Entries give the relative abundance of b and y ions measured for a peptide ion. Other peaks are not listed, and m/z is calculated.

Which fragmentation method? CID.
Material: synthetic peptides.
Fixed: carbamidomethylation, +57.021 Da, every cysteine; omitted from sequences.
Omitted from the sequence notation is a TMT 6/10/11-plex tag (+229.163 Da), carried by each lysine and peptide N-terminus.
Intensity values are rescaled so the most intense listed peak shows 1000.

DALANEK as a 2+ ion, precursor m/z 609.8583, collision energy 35
345.20 : 730 (b1+)
345.70 : 100 (y4++)
376.28 : 670 (y1+)
416.23 : 630 (b2+)
437.76 : 20 (y6++)
505.32 : 290 (y2+)
529.32 : 760 (b3+)
600.36 : 600 (b4+)
619.36 : 390 (y3+)
690.40 : 1000 (y4+)
714.40 : 270 (b5+)
803.48 : 490 (y5+)
843.44 : 480 (b6+)
874.52 : 720 (y6+)

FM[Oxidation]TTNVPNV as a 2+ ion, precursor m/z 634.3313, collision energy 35
232.13 : 30 (y2+)
329.18 : 670 (y3+)
428.25 : 30 (y4+)
542.29 : 10 (y5+)
625.32 : 290 (b3+)
726.37 : 10 (b4+)
840.41 : 30 (b5+)
939.48 : 1000 (b6+)

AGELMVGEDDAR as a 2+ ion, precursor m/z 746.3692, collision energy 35
246.16 : 480 (y2+)
301.21 : 20 (b1+)
358.23 : 30 (b2+)
361.18 : 120 (y3+)
476.21 : 50 (y4+)
487.27 : 160 (b3+)
600.36 : 120 (b4+)
662.27 : 120 (y6+)
731.40 : 190 (b5+)
761.34 : 50 (y7+)
830.46 : 220 (b6+)
887.49 : 50 (b7+)
892.38 : 60 (y8+)
1005.47 : 130 (y9+)
1016.53 : 140 (b8+)
1131.56 : 290 (b9+)
1134.51 : 30 (y10+)
1191.53 : 100 (y11+)
1246.58 : 1000 (b10+)
1317.62 : 60 (b11+)

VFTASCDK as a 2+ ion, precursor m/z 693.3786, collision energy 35
329.24 : 360 (b1+)
376.28 : 910 (y1+)
405.20 : 10 (y5++)
476.31 : 250 (b2+)
491.30 : 100 (y2+)
529.26 : 20 (y7++)
577.35 : 180 (b3+)
648.39 : 180 (b4+)
651.33 : 160 (y3+)
735.42 : 80 (b5+)
738.37 : 240 (y4+)
809.40 : 240 (y5+)
895.45 : 80 (b6+)
910.45 : 380 (y6+)
1010.48 : 1000 (b7+)
1057.52 : 840 (y7+)

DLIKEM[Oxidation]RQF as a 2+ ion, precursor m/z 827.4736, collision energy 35
345.20 : 140 (b1+)
450.25 : 40 (y3+)
458.28 : 70 (b2+)
464.82 : 10 (b4++)
529.34 : 20 (b5++)
542.29 : 20 (y6++)
571.37 : 100 (b3+)
597.28 : 230 (y4+)
598.84 : 70 (y7++)
602.85 : 40 (b6++)
655.38 : 1000 (y8++)
680.90 : 270 (b7++)
726.32 : 70 (y5+)
744.93 : 330 (b8++)
928.62 : 90 (b4+)
1057.67 : 520 (b5+)
1083.58 : 70 (y6+)
1196.67 : 40 (y7+)
1204.70 : 10 (b6+)
1309.75 : 100 (y8+)
1360.80 : 40 (b7+)

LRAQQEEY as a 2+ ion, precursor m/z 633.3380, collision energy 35
182.08 : 10 (y1+)
311.12 : 10 (y2+)
343.25 : 20 (b1+)
349.73 : 40 (b4++)
413.76 : 90 (b5++)
462.21 : 20 (y7++)
478.28 : 400 (b6++)
499.36 : 70 (b2+)
542.80 : 1000 (b7++)
568.22 : 20 (y4+)
570.39 : 510 (b3+)
698.45 : 50 (b4+)
826.51 : 40 (b5+)
923.42 : 30 (y7+)
955.55 : 60 (b6+)
1084.59 : 30 (b7+)

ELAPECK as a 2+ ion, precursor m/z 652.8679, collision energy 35
359.21 : 310 (b1+)
376.28 : 210 (y1+)
381.70 : 30 (y4++)
472.30 : 460 (b2+)
473.77 : 120 (y6++)
536.31 : 240 (y2+)
543.33 : 690 (b3+)
640.39 : 50 (b4+)
665.35 : 40 (y3+)
762.40 : 1000 (y4+)
769.43 : 130 (b5+)
833.44 : 360 (y5+)
929.46 : 60 (b6+)
946.52 : 270 (y6+)

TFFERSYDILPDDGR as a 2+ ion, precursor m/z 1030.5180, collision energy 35
331.22 : 10 (b1+)
347.17 : 150 (y3+)
478.29 : 10 (b2+)
559.25 : 100 (y5+)
625.35 : 20 (b3+)
638.31 : 70 (b8++)
653.82 : 30 (y11++)
672.33 : 60 (y6+)
694.86 : 10 (b9++)
751.40 : 70 (b10++)
754.40 : 100 (b4+)
785.42 : 800 (y7+)
857.44 : 90 (b12++)
865.41 : 30 (y14++)
900.44 : 30 (y8+)
910.50 : 50 (b5+)
914.95 : 120 (b13++)
943.46 : 90 (b14++)
997.53 : 90 (b6+)
1063.51 : 20 (y9+)
1150.54 : 50 (y10+)
1160.59 : 30 (b7+)
1275.62 : 1000 (b8+)
1306.64 : 40 (y11+)
1388.70 : 70 (b9+)
1501.79 : 150 (b10+)
1713.87 : 280 (b12+)
1828.90 : 400 (b13+)
1885.92 : 30 (b14+)

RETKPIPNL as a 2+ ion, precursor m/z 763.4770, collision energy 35
246.14 : 10 (y2+)
343.20 : 170 (y3+)
386.27 : 70 (b1+)
456.28 : 20 (y4+)
487.31 : 150 (b4++)
506.32 : 20 (y7++)
515.31 : 60 (b2+)
535.84 : 100 (b5++)
553.33 : 40 (y5+)
570.84 : 10 (y8++)
592.38 : 1000 (b6++)
616.36 : 50 (b3+)
640.91 : 90 (b7++)
697.93 : 980 (b8++)
910.59 : 40 (y6+)
973.62 : 110 (b4+)
1011.64 : 70 (y7+)
1140.68 : 50 (y8+)
1183.76 : 330 (b6+)

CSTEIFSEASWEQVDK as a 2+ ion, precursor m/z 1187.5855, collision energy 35
376.28 : 714 (y1+)
390.20 : 102 (b1+)
477.23 : 122 (b2+)
491.30 : 245 (y2+)
578.28 : 163 (b3+)
590.37 : 184 (y3+)
596.31 : 20 (y8++)
704.35 : 41 (y10++)
707.32 : 1000 (b4+)
718.43 : 367 (y4+)
777.89 : 41 (y11++)
820.41 : 898 (b5+)
834.43 : 41 (y12++)
847.47 : 367 (y5+)
898.95 : 41 (y13++)
949.47 : 41 (y14++)
967.48 : 796 (b6+)
1033.55 : 408 (y6+)
1054.51 : 347 (b7+)
1120.58 : 592 (y7+)
1191.62 : 41 (y8+)
1254.59 : 490 (b9+)
1320.66 : 224 (y9+)
1341.62 : 265 (b10+)
1407.70 : 653 (y10+)
1527.70 : 61 (b11+)
1554.76 : 633 (y11+)
1656.74 : 367 (b12+)
1667.85 : 286 (y12+)
1784.80 : 82 (b13+)
1796.89 : 61 (y13+)
1883.87 : 143 (b14+)
1897.94 : 41 (y14+)
1984.97 : 82 (y15+)
1998.90 : 510 (b15+)

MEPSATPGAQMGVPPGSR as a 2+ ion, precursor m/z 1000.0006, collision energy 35
361.21 : 150 (b1+)
416.23 : 30 (y4+)
464.74 : 10 (y9++)
490.25 : 650 (b2+)
513.28 : 580 (y5+)
528.77 : 20 (y11++)
577.29 : 30 (y12++)
587.31 : 40 (b3+)
612.35 : 30 (y6+)
627.82 : 10 (y13++)
669.37 : 110 (y7+)
674.34 : 110 (b4+)
745.38 : 210 (b5+)
755.38 : 20 (y16++)
800.41 : 100 (y8+)
819.90 : 30 (y17++)
846.42 : 430 (b6+)
928.47 : 90 (y9+)
943.48 : 30 (b7+)
1056.53 : 50 (y11+)
1071.53 : 70 (b9+)
1153.58 : 810 (y12+)
1199.59 : 90 (b10+)
1254.63 : 190 (y13+)
1325.66 : 100 (y14+)
1330.63 : 60 (b11+)
1387.65 : 150 (b12+)
1412.70 : 60 (y15+)
1486.72 : 560 (b13+)
1509.75 : 1000 (y16+)
1638.79 : 120 (y17+)
1824.88 : 40 (b17+)

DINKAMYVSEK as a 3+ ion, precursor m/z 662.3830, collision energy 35
345.20 : 210 (b1+)
346.21 : 30 (y4++)
376.28 : 230 (y1+)
458.28 : 60 (b2+)
465.29 : 250 (b4++)
500.81 : 430 (b5++)
505.32 : 130 (y2+)
528.78 : 20 (y7++)
566.33 : 1000 (b6++)
572.32 : 60 (b3+)
592.35 : 650 (y3+)
647.87 : 1000 (b7++)
691.42 : 370 (y4+)
697.40 : 620 (b8++)
707.41 : 150 (y8++)
740.92 : 220 (b9++)
764.43 : 210 (y9++)
805.44 : 230 (b10++)
820.98 : 430 (y10++)
854.48 : 370 (y5+)
929.58 : 40 (b4+)
985.52 : 160 (y6+)
1000.62 : 20 (b5+)
1056.56 : 100 (y7+)
1131.66 : 40 (b6+)
1294.72 : 20 (b7+)
1393.79 : 20 (b8+)

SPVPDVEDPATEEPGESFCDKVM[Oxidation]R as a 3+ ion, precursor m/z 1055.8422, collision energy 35
317.20 : 83 (b1+)
389.74 : 167 (y4++)
513.32 : 292 (b3+)
644.32 : 83 (y8++)
725.40 : 458 (b5+)
778.48 : 167 (y4+)
785.88 : 500 (y11++)
824.47 : 83 (b6+)
850.40 : 167 (y12++)
953.51 : 167 (b7+)
965.45 : 83 (y14++)
1068.54 : 1000 (b8+)
1107.01 : 83 (y17++)
1221.06 : 292 (y19++)
1236.63 : 42 (b10+)
1287.64 : 83 (y8+)
1327.10 : 208 (y21++)
1373.15 : 42 (b21++)
1425.16 : 333 (y23++)
1466.72 : 83 (b12+)
1473.70 : 83 (y10+)
1496.20 : 42 (b23++)
1570.76 : 208 (y11+)
1595.76 : 208 (b13+)